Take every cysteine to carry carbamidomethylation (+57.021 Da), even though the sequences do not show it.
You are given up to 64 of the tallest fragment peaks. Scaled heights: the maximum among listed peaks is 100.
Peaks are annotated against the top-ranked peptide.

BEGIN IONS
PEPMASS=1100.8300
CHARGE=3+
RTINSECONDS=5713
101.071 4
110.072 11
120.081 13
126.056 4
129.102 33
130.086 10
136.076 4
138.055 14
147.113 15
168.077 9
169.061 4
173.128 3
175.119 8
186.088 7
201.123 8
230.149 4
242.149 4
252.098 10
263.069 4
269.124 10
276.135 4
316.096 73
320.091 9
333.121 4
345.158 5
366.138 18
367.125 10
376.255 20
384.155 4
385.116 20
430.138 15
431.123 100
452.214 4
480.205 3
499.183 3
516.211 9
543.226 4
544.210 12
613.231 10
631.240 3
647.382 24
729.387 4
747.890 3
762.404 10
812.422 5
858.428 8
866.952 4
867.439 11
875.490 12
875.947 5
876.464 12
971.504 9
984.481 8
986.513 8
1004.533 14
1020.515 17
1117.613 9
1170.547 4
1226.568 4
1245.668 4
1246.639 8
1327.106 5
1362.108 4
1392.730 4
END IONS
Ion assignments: 147.113 y1 +K, 376.255 y3 +TK, 647.382 y5 +RD, 762.404 y6 +D, 875.490 y7 +I, 1004.533 y8 +E, 1117.613 y9 +L, 1245.668 y10 +Q, 1392.730 y11 +F, 875.947 y14++ +QET, 1170.547 y19++, 1327.106 y22++ +ANQ, 186.088 b2 +QG, 333.121 b3 +M[+15.9949], 129.102 y1-H2O, 130.086 y1-NH3, 986.513 y8-H2O, 866.952 y14-H2O++, 867.439 y14-NH3++, 1362.108 y23-NH3++, 168.077 b2-H2O, 169.061 b2-NH3, 269.124 b3-CH4SO, 316.096 b3-NH3, 430.138 b4-H2O, 431.123 b4-NH3, 543.226 b5-H2O, 544.210 b5-NH3, 631.240 b6-NH3, 101.071 a1, 173.128 LS-CO internal, 201.123 LS internal, 230.149 TK internal, 242.149 QL internal, 263.069 M[+15.9949]D internal, 276.135 FQ internal, 320.091 GM[+15.9949]D internal, 120.081 imm(F)
First choice: QGM[+15.9949]DLSANQDEETDQETFQLEIDRDTKK
Confidence: 99%
Modifications: oxidation on M3; Chemical formula: C134H214N38O57S; Calculated monoisotopic mass: 3299.4736 Da; Precursor mass error: -1.6 ppm; Backbone bonds with an ion: 14 of 27; Protein: Fascin (FSCN1, Q16658); Species: Homo sapiens; Order not shown by the fragments: Q1-G2, D4-S6, A7-Q9, D10-D14, Q15-T17, R24-D25, T26-K27

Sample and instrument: Taxonomy: Homo sapiens. Recorded for this sample: material: primary fibroblasts; treatment: untreated control; extract: cytoplasmic fraction; method: LC-MS/MS data-dependent, Q Exactive, label-free. Protein digestion was performed with trypsin. Fragmentation | HCD.